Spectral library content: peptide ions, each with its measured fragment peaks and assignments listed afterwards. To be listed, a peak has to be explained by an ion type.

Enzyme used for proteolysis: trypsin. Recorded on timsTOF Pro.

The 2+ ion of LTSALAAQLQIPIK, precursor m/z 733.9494
284.160, 10 <b3-18>
357.245, 39 <y3>
370.207, 18 <int QLQ>
373.207, 10 <b4>
470.331, 11 <y4>
539.316, 12 <b6-18>
547.849, 33 <y10^2+>
839.521, 16 <y7>
869.515, 9 <b9>
910.564, 15 <y8>
981.602, 100 <y9>
Probability correct: 0.99